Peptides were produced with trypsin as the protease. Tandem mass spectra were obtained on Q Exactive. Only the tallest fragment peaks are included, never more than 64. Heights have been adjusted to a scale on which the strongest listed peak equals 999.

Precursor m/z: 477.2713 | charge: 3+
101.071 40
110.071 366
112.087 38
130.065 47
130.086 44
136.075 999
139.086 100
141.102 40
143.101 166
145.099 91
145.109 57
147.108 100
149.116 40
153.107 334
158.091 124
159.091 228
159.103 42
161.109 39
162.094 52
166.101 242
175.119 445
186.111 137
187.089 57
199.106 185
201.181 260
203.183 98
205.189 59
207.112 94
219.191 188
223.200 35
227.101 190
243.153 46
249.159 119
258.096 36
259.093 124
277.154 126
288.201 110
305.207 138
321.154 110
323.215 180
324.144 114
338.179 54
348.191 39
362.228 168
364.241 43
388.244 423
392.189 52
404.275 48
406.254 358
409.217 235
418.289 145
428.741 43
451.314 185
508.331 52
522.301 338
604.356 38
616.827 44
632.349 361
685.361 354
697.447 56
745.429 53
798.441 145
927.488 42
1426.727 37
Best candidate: (+304.21)-TPEIYLAYR
ID confidence: 0.99
PTMs: an iTRAQ 8-plex tag on the N-terminus | Formula: C60[13C]7H104N15[15N]O18 | Intensity explained: 42% | Stretches of unproven order: none
Fragment ions:
m/z 112.087: imm(R-NH3)
m/z 136.075: imm(Y)
m/z 158.091: y_1-NH3
m/z 175.119: y_1
m/z 305.207: intact tag
m/z 321.154: y_2-NH3
m/z 338.179: y_2
m/z 348.191: internal YLA
m/z 392.189: y_3-NH3
m/z 406.254: b_1
m/z 409.217: y_3
m/z 522.301: y_4
m/z 604.356: a_3
m/z 632.349: b_3
m/z 685.361: y_5
m/z 745.429: b_4
m/z 798.441: y_6
m/z 927.488: y_7